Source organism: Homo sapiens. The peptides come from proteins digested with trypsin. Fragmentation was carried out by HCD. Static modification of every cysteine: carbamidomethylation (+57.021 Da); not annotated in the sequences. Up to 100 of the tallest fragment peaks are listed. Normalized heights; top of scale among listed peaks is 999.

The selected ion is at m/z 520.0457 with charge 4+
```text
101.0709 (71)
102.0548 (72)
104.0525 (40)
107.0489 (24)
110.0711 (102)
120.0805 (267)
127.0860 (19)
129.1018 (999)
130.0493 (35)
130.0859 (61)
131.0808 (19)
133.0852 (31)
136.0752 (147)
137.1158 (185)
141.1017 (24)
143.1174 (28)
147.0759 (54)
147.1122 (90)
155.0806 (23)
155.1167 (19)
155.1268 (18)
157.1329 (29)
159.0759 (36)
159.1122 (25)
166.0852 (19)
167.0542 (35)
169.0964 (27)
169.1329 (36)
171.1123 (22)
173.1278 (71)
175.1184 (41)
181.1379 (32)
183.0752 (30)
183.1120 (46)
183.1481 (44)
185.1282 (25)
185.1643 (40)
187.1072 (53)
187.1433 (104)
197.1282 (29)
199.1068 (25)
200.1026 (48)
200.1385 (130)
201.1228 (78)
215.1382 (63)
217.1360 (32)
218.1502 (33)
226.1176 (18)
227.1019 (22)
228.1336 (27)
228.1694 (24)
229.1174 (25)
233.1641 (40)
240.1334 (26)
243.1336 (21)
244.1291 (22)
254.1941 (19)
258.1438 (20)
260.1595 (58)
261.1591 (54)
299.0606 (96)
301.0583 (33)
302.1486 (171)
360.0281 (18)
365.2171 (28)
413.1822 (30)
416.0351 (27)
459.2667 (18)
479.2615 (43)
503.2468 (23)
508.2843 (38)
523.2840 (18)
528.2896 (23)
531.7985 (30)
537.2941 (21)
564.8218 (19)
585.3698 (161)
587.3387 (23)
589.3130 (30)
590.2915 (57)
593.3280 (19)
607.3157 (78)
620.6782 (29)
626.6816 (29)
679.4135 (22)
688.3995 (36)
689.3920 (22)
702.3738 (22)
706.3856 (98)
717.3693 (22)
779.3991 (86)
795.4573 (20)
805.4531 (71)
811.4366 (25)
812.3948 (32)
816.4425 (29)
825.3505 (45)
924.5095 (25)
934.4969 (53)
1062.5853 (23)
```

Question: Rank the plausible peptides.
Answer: AKTGTDKTLVKEVVQNFAK
Assignment confidence: 99%
Also possible: none found

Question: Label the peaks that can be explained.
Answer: y1 at 147.1122; y2 at 218.1502; y3 at 365.2171; y3(2+) at 183.1120; y4 at 479.2615; y4(2+) at 240.1334; y5 at 607.3157; y6 at 706.3856; y7 at 805.4531; y8 at 934.4969; y9 at 1062.5853; y9(2+) at 531.7985; y12(2+) at 688.3995; y12(3+) at 459.2667; y17(3+) at 626.6816; b2 at 200.1385; b7 at 702.3738; b10(2+) at 508.2843; b17(3+) at 620.6782; y1-18 at 129.1018; y1-17 at 130.0859; y2-17 at 201.1228; y5-17 at 590.2915; y9-17(2+) at 523.2840; immonium Q at 101.0709; immonium E at 102.0548; immonium F at 120.0805

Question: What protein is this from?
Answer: Coactosin-like protein (COTL1, Q14019), residues 92 to 110.